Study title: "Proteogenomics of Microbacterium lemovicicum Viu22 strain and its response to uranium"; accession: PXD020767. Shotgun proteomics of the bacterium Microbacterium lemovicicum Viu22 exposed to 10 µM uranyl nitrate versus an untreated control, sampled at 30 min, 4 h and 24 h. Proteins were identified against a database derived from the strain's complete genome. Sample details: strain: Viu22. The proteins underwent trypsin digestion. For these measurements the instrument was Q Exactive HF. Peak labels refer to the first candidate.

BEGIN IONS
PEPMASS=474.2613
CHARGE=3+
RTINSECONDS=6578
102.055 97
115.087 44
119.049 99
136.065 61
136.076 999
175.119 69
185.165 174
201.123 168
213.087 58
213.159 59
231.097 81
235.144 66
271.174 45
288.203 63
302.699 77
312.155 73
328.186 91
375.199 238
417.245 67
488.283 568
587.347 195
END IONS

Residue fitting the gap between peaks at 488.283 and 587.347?
That is a gap of 99.064, so it matches valine (V) (residue mass 99.068).

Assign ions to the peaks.
288.203 y2 | 417.245 y3 | 488.283 y4 | 587.347 y5 | 213.159 b2 | 328.186 b3 | 271.174 y2-NH3 | 185.165 a2 | 213.087 internal TE-H2O | 231.097 internal TE | 102.055 Imm-E | 136.076 Imm-Y

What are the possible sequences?
* LVDLTEYVAERL, probability 99%